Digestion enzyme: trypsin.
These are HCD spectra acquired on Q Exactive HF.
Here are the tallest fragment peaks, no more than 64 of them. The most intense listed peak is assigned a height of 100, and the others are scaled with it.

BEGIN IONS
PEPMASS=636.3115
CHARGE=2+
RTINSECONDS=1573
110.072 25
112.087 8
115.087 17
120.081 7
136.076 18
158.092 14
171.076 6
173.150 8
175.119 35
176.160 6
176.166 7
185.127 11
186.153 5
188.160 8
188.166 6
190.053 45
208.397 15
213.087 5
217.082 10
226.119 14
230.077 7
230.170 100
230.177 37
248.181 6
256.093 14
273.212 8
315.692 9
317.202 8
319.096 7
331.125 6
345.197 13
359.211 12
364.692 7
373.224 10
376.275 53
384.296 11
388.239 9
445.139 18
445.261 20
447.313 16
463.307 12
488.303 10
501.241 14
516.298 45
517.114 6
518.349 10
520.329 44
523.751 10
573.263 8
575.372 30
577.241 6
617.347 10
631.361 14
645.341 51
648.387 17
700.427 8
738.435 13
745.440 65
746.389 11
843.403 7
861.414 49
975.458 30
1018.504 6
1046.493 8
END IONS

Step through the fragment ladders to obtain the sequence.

Neutral mass 1270.608 Da (precursor m/z 636.3115, 2+).

Reading the y ions from the C-terminus, with water plus a proton (19.018) as the start:
y1 376.275: +357.257 = K(+229.16)
y2 447.313: +71.038 = A
y3 518.349: +71.036 = A
y4 575.372: +57.023 = G
y5 738.435: +163.063 = Y
Difference between MH+ and the last y ion: 533.18 = residues not identified by this step

b series, reading in from the N-terminus, initial value a proton (1.007):
b1 190.053: +189.046 = M(+15.99) with the terminal +42.01
b2 319.096: +129.043 = E

Given the precursor mass, the b ion at 319.096 and the y ion at 738.435 break bonds that are 215.09 apart: a gap that fits N + T, or Q + S (order open)

Result: [Acetyl]-M[Oxidation]E[gap 215.09]YGAAK[TMT6plex], incomplete where a mass is shown.

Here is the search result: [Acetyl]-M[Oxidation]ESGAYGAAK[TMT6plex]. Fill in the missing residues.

SGA weighs 215.091, for the gap of 215.09.
The whole peptide comes to 1270.607 Da, against 1270.608 measured.

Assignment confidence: very high, 99%
Fragment assignments: 136.08 [Imm-Y] | 190.05 [b1] | 230.17 [whole tag] | 319.10 [b2] | 376.28 [y1] | 445.14 [b4-H2O] | 447.31 [y2] | 518.35 [y3] | 575.37 [y4] | 738.44 [y5]